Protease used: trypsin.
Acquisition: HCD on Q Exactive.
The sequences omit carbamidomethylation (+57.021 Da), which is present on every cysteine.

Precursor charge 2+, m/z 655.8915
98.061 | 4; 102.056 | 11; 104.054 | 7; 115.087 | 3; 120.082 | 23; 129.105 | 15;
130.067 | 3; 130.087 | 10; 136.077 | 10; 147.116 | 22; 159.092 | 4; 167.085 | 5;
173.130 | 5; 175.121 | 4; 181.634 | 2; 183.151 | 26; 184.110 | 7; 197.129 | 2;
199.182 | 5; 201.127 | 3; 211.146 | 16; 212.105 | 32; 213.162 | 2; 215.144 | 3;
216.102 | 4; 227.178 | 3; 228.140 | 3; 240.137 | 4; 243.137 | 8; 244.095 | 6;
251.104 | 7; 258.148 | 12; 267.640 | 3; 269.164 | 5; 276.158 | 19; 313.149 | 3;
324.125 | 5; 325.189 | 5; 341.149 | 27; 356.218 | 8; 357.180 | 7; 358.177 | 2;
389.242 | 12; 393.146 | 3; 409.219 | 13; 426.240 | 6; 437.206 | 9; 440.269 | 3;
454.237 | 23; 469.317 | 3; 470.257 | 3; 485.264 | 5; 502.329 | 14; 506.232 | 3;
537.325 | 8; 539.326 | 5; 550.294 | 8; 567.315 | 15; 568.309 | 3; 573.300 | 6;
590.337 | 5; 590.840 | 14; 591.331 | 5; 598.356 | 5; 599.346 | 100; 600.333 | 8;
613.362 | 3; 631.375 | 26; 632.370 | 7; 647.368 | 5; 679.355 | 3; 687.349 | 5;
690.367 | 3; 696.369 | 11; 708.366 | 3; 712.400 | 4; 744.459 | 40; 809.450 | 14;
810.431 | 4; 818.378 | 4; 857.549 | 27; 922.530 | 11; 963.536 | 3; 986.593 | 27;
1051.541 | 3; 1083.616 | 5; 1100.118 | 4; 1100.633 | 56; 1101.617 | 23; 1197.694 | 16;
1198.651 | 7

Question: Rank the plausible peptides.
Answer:
1. LPNELIELLEK	0.99

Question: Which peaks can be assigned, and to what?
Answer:
599.346,y10++
1100.633,y9+
744.459,y6+
212.105,internal PN
857.549,y7+
986.593,y8+
341.149,internal PNE
183.151,a2+
631.375,y5+
454.237,b4+
147.116,y1+
276.158,y2+
211.146,b2+
1197.694,y10+
567.315,b5+
129.105,y1-H2O+
809.450,b7+
502.329,y4+
590.840,y10-NH3++
389.242,y3+
258.148,y2-H2O+
696.369,internal PNELIE
922.530,b8+
102.056,Imm-E
130.087,y1-NH3+
437.206,b4-NH3+
550.294,b5-NH3+
243.137,internal EL
357.180,internal NEL
184.110,internal PN-CO
426.240,a4+
244.095,internal NE
539.326,a5+
590.337,y10-H2O++
647.368,p-NH3++
325.189,b3+
485.264,internal ELIE
1083.616,y9-NH3+
199.182,internal LI-CO
216.102,internal NE-CO
227.178,internal LI
613.362,y5-H2O+

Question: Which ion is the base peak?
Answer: What appears at m/z 599.346 is y10++, namely the last 10 residues (PNELIELLEK), charge 2+.

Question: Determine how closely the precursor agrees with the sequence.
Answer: m/z calculated: 655.8819. Resulting error: +14.6 ppm.

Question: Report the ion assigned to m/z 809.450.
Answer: The ion observed at m/z 809.450 is b7+. It represents the first 7 residues (LPNELIE), charge 1+.